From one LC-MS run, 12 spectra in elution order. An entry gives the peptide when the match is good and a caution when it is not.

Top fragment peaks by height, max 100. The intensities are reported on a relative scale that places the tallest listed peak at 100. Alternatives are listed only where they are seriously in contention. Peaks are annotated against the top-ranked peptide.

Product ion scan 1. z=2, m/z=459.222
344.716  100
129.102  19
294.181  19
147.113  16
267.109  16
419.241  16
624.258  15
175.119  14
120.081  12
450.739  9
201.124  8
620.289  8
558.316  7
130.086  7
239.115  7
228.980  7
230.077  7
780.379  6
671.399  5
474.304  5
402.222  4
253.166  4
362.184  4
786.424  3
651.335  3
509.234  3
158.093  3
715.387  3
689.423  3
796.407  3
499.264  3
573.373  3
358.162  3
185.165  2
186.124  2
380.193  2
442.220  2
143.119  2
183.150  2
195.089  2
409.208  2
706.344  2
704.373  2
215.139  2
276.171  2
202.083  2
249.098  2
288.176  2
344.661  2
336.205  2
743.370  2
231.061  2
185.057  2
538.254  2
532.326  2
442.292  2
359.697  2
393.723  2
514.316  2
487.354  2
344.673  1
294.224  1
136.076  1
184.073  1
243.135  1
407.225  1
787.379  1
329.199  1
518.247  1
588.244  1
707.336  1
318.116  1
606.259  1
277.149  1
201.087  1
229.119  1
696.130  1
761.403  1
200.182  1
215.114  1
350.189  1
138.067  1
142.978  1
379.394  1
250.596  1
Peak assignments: none
Match: no confident match

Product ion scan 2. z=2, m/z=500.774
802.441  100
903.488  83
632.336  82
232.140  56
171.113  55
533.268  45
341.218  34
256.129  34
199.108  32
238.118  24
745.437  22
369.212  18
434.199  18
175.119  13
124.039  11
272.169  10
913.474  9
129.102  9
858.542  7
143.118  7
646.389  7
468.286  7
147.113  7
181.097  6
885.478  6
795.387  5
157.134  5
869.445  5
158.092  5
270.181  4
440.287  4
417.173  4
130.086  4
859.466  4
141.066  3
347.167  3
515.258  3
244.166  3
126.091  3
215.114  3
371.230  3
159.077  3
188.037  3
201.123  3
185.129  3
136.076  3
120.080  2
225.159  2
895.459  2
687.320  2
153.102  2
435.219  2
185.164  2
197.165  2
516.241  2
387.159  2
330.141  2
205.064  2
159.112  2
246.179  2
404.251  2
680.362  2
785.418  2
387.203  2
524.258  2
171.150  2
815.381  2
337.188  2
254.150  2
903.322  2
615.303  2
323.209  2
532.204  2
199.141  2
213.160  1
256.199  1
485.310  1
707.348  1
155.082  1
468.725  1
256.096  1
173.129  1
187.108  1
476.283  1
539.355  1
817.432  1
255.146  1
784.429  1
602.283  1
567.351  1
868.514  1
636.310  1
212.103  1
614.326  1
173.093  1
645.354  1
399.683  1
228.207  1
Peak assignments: 175.12 y1; 232.14 y2; 347.17 y3; 434.20 y4; 533.27 y5; 632.34 y6; 802.44 y8; 903.49 y9; 199.11 b2; 256.13 b3; 369.21 b4; 468.29 b5; 567.35 b6; 158.09 y1-NH3; 215.11 y2-NH3; 330.14 y3-NH3; 417.17 y4-NH3; 515.26 y5-H2O; 516.24 y5-NH3; 614.33 y6-H2O; 615.30 y6-NH3; 784.43 y8-H2O; 785.42 y8-NH3; 885.48 y9-H2O; 181.10 b2-H2O; 238.12 b3-H2O; 171.11 a2; 341.22 a4; 440.29 a5; 539.36 a6; 141.07 internal TG-H2O; 159.08 internal TG; 159.11 internal VS-CO; 185.16 internal IV-CO; 187.11 internal VS; 213.16 internal IV; 270.18 internal GIV; 371.23 internal TGIV
Match: PTGIVVSDGR, near certain, 99%
Mods: none | Elemental formula: C42H73N13O15 | Calculated monoisotopic mass: 999.5349 Da | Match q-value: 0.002 | Cleavage: one end was not made by the enzyme | Order not fixed by the main ion series: none

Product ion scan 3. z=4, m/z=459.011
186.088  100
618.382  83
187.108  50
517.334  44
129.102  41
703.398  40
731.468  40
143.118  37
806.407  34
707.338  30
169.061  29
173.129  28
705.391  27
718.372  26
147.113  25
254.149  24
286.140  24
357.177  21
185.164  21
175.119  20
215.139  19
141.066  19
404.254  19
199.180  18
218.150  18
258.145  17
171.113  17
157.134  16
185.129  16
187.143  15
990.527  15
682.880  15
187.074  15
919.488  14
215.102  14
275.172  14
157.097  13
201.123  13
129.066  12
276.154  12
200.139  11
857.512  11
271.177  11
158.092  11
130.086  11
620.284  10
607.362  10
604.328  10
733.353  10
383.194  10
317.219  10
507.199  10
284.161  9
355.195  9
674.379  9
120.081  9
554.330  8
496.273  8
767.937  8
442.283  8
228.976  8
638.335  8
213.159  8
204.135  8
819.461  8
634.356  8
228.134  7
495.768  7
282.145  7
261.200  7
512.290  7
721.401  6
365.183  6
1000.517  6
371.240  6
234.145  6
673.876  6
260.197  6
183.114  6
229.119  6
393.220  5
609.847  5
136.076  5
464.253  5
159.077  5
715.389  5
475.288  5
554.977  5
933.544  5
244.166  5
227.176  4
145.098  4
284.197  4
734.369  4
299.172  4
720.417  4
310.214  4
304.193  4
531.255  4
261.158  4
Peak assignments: none
Match: unassigned

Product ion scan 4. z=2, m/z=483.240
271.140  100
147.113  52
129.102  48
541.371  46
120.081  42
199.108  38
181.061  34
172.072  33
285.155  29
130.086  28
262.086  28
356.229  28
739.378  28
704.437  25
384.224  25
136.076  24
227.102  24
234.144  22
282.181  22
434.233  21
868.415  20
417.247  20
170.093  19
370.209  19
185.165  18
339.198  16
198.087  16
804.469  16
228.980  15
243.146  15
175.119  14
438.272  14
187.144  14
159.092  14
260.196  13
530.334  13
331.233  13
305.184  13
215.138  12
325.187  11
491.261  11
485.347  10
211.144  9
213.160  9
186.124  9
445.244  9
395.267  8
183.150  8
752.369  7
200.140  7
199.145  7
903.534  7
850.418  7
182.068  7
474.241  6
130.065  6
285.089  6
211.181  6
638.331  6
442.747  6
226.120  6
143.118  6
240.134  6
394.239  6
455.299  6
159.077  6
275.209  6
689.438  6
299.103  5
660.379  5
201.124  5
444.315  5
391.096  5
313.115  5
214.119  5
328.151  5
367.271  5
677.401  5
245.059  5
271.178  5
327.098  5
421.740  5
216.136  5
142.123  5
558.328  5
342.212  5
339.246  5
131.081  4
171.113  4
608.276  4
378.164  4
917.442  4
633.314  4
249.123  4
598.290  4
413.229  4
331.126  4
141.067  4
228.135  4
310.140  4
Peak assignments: 147.11 y1; 234.14 y2; 305.18 y3; 491.26 y4; 638.33 y5; 739.38 y6; 868.42 y7; 227.10 b2; 328.15 b3; 129.10 y1-H2O; 130.09 y1-NH3; 216.14 y2-H2O; 850.42 y7-H2O; 310.14 b3-H2O; 199.11 a2; 378.16 internal ETF; 120.08 imm(F); 159.09 imm(W)
Match: PETFWASK, near certain, 99%
Mods: none | Elemental formula: C46H64N10O13 | Calculated monoisotopic mass: 964.4654 Da | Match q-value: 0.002 | Order not fixed by the main ion series: none

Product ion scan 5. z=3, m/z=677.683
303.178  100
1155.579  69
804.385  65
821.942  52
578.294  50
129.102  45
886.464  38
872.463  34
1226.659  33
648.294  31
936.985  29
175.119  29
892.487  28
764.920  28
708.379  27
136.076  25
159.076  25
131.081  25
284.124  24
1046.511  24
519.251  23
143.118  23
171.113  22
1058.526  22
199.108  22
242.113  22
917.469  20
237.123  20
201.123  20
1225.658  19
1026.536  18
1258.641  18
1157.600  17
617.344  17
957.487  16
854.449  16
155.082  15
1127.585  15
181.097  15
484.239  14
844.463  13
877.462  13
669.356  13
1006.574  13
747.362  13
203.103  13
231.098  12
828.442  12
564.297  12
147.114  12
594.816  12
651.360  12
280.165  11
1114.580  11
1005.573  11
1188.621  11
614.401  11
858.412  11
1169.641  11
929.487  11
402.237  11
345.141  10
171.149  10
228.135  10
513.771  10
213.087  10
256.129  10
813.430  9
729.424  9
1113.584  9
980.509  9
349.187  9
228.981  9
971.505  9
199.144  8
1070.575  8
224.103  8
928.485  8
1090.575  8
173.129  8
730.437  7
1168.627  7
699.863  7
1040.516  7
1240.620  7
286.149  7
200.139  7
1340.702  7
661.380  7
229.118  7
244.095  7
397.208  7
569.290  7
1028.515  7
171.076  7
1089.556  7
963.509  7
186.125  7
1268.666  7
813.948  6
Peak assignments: 175.12 y1; 303.18 y2; 519.25 y4; 648.29 y5; 747.36 y6; 804.39 y7; 917.47 y8; 1046.51 y9; 1188.62 y10; 594.82 y10²⁺; 651.36 y11²⁺; 708.38 y12²⁺; 764.92 y13²⁺; 821.94 y14²⁺; 886.46 y15²⁺; 936.99 y16²⁺; 980.51 y17²⁺; 159.08 b2; 1114.58 b10; 286.15 y2-NH3; 699.86 y12-NH3²⁺; 813.43 y14-NH3²⁺; 877.46 y15-H2O²⁺; 971.51 y17-H2O²⁺; 242.11 b3-H2O; 131.08 a2; 345.14 internal TEN
Match: ASTENLNLK(+14.02)EIGVETDQR, very likely, 90%
Mods: methylation on K9 | Elemental formula: C84H143N25O33 | Calculated monoisotopic mass: 2030.0280 Da | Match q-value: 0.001 | Order not fixed by the main ion series: T15-D16

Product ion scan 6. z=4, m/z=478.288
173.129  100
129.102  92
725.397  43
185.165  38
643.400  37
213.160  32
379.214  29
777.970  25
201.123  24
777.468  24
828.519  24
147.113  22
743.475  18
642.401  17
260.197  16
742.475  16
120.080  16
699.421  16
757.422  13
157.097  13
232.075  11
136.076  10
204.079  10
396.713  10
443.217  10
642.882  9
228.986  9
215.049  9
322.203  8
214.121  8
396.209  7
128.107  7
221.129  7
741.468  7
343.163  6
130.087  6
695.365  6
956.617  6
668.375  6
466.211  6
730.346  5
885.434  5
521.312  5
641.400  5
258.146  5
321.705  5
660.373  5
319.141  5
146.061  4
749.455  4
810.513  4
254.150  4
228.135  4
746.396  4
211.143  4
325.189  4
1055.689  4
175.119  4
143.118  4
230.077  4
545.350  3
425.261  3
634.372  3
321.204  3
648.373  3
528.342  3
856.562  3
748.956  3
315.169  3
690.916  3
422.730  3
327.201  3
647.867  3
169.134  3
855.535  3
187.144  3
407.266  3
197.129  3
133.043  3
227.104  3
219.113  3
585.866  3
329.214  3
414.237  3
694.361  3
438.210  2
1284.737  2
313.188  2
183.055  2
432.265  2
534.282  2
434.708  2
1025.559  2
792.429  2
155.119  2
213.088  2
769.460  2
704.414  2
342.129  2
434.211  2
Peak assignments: 147.11 y1; 260.20 y2; 828.52 y7; 956.62 y8; 1055.69 y9; 528.34 y9²⁺; 585.87 y10²⁺; 1284.74 y11; 642.88 y11²⁺; 699.42 y12²⁺; 748.96 y13²⁺; 777.47 y14²⁺; 201.12 b2; 258.15 b3; 414.24 b5; 129.10 y1-H2O; 130.09 y1-NH3; 810.51 y7-H2O; 634.37 y11-NH3²⁺; 690.92 y12-NH3²⁺; 173.13 a2; 214.12 internal GVG; 313.19 internal KPS; 327.20 internal VIN; 343.16 internal IND; 749.46 y13²⁺ M+1; 777.97 y14²⁺ M+1
Match: TVGVGVINDVKPSK(+14.02)IEIK, likely, 65% or TVGVGVINDVKPSKIE(+14.02)IK, long shot, 20%
The fragments leave the site open.

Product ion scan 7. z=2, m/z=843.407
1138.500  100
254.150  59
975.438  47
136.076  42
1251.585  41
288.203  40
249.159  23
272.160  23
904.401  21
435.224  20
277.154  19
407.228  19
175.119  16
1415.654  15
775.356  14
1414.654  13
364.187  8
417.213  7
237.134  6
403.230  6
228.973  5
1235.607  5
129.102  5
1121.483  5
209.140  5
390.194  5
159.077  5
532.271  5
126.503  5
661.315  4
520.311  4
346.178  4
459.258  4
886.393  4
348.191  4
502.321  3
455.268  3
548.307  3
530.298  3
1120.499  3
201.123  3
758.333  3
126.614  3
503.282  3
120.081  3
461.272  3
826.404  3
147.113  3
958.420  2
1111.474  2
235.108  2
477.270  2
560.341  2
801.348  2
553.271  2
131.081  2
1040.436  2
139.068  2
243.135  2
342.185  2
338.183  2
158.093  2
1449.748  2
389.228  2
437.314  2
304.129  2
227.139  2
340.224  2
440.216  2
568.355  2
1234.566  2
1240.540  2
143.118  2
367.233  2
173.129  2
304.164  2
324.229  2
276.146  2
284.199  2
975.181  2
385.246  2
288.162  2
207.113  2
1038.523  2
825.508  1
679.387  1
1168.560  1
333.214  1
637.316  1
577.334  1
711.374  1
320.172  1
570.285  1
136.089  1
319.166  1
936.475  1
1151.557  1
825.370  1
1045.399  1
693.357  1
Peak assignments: none
Match: unassigned

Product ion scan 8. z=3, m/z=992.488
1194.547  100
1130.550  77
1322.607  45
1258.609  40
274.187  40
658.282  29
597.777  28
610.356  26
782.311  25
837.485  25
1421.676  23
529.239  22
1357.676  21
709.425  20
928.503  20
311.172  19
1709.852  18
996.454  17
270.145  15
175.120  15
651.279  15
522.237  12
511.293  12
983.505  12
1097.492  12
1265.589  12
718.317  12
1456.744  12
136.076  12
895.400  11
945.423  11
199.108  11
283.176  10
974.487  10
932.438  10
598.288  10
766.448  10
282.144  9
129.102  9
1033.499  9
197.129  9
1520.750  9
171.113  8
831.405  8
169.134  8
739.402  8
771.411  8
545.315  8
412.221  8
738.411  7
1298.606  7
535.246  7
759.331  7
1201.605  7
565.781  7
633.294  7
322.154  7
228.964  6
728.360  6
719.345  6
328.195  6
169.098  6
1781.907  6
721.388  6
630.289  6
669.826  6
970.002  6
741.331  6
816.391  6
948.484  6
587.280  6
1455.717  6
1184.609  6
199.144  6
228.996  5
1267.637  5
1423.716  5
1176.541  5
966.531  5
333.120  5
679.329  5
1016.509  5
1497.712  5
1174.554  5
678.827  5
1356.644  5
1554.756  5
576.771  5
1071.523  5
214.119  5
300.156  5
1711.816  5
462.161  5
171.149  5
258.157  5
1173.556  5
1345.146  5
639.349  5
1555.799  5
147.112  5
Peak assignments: 175.12 y1; 322.15 y2; 522.24 y4; 651.28 y5; 782.31 y6; 895.40 y7; 996.45 y8; 1097.49 y9; 1194.55 y10; 597.78 y10²⁺; 1265.59 y11; 633.29 y11²⁺; 1322.61 y12; 1421.68 y13; 1520.75 y14; 816.39 b7; 945.42 b8; 1356.64 b12; 678.83 b12²⁺; 1455.72 b13; 728.36 b13²⁺; 1781.91 b17; 258.16 y2-CH4SO; 587.28 y5-CH4SO; 718.32 y6-CH4SO; 831.41 y7-CH4SO; 1033.50 y9-CH4SO; 1130.55 y10-CH4SO; 1176.54 y10-H2O; 565.78 y10-CH4SO²⁺; 1258.61 y12-CH4SO; 1357.68 y13-CH4SO; 1456.74 y14-CH4SO; 1071.52 y20-H2O²⁺; 169.10 b2-H2O; 270.15 b3-H2O; 669.83 b12-H2O²⁺; 719.35 b13-H2O²⁺; 282.14 internal PTT-H2O; 283.18 internal PGK; 300.16 internal PTT; 311.17 internal PVN; 412.22 internal TPVN; 462.16 internal NW(+31.99)E; 529.24 internal PVNW(+31.99); 610.36 internal PGKEVV; 658.28 internal PVNW(+31.99)E; 679.33 b12²⁺ M+1
Match: VSTPVNW(+31.99)EPGKEVVVGAPTTLMEAEM(+15.99)R, very likely, 85%
Mods: dioxidation on W7 and oxidation on M26 | Elemental formula: C128H207N33O44S2 | Calculated monoisotopic mass: 2974.4416 Da | Order not fixed by the main ion series: V1-W7, P9-E12, A24-E25

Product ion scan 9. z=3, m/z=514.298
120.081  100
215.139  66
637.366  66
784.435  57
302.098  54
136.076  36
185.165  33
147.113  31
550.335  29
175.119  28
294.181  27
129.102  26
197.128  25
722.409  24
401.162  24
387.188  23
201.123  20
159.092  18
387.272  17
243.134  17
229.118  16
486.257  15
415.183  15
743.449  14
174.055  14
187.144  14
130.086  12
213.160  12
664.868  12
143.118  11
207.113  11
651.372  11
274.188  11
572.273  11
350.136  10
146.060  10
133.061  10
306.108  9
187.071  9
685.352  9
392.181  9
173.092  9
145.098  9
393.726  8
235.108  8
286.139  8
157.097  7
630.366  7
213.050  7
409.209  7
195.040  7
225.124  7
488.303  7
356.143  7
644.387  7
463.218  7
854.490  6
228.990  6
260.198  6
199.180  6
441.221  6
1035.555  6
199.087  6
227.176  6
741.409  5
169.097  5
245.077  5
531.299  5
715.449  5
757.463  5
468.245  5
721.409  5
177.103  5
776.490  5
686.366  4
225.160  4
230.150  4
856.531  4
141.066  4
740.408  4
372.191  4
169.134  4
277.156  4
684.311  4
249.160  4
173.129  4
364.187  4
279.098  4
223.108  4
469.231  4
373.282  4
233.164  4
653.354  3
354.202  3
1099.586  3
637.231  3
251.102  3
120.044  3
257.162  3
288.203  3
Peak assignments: 147.11 y1; 294.18 y2; 409.21 y3; 572.27 y4; 685.35 y5; 1099.59 y9; 664.87 y11²⁺; 721.41 y12²⁺; 213.16 b2; 630.37 b6; 743.45 b7; 856.53 b8; 129.10 y1-H2O; 130.09 y1-NH3; 277.16 y2-NH3; 392.18 y3-NH3; 185.17 a2; 715.45 a7; 120.08 imm(F); 136.08 imm(Y)
Match: VISK(+14.02)MGLILYDFK, very likely, 85%
Mods: methylation on K4 | Elemental formula: C74H121N15O18S | Calculated monoisotopic mass: 1539.8735 Da | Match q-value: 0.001 | Order not fixed by the main ion series: S3-K4, M5-G6

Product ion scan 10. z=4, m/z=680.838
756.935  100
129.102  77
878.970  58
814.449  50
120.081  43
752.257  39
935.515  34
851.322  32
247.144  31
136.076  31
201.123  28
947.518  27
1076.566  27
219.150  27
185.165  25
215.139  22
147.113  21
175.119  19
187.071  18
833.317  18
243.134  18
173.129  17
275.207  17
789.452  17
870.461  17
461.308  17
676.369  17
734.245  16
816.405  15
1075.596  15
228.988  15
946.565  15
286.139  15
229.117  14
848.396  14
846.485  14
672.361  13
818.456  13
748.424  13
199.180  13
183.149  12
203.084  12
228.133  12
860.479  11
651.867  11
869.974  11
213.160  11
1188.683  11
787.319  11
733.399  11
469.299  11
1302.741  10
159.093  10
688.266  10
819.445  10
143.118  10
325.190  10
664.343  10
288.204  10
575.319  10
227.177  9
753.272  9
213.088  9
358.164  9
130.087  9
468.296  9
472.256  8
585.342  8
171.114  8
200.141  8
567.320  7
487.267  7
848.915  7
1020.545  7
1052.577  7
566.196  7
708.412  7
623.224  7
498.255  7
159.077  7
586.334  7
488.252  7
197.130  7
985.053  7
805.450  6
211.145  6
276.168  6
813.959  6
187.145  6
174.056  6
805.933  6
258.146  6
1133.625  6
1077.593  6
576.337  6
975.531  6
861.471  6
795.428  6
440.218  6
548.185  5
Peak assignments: none
Match: unknown

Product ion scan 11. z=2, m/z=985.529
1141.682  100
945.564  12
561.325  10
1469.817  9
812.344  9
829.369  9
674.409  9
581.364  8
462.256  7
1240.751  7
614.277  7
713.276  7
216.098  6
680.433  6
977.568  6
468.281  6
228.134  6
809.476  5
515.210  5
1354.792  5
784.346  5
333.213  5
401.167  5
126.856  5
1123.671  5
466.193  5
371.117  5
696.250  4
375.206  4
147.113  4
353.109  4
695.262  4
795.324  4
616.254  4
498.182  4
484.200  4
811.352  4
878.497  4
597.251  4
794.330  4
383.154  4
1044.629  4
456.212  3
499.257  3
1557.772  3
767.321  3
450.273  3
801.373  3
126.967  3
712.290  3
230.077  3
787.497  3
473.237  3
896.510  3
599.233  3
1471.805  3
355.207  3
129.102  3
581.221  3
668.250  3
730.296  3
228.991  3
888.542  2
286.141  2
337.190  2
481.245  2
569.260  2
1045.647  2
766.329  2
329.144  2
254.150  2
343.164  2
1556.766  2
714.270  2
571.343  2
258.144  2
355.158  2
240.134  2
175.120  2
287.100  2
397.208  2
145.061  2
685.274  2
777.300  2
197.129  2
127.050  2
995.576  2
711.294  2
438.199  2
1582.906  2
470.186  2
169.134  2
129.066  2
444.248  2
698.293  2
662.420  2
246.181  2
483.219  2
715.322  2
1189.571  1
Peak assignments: none
Match: not identified

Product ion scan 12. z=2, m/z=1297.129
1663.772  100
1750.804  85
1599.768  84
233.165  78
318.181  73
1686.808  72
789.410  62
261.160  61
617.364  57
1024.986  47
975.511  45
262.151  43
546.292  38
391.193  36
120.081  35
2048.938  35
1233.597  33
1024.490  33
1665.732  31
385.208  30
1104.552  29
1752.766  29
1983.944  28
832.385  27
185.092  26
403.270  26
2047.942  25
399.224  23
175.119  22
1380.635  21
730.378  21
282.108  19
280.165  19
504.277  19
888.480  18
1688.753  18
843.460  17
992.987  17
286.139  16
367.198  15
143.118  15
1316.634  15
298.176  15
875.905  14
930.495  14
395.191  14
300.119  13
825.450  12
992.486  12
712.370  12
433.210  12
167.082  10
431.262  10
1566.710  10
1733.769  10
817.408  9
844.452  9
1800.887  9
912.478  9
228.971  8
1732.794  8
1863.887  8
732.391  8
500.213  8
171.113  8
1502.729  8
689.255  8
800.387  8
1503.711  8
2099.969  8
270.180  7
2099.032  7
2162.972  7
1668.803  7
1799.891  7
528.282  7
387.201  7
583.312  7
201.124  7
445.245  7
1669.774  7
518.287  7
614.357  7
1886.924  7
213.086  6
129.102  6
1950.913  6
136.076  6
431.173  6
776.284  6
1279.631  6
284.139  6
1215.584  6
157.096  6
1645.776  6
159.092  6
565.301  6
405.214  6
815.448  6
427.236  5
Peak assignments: 175.12 y1; 262.15 y2; 391.19 y3; 504.28 y4; 617.36 y5; 261.16 b2; 318.18 b3; 431.26 b4; 546.29 b5; 730.38 b7; 843.46 b8; 930.50 b9; 528.28 b5-H2O; 712.37 b7-H2O; 825.45 b8-H2O; 912.48 b9-H2O; 233.17 a2; 403.27 a4; 280.17 internal PSI-H2O; 282.11 internal DPS-H2O; 286.14 internal GID; 298.18 internal PSI; 300.12 internal DPS; 385.21 internal PSIS; 399.22 internal LGID; 120.08 imm(F); 159.09 imm(W)
Match: FLGIDPSISPWMEESVGELIESR with an M+2 precursor, very likely, 90%
Mods: none | Elemental formula: C116H179N27O38S | Calculated monoisotopic mass: 2590.2625 Da | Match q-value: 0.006 | Order not fixed by the main ion series: F1-L2, P6-S7, P10-E18

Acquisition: Sample conditions: organism: Metallosphaera javensis and Candidatus Micrarchaeota ARM-1; material: whole cells; treatment: co-culture with symbiont ARM-1. Proteins were digested with trypsin. The mass spectrometer used was Orbitrap Exploris 480, with HCD as the fragmentation method.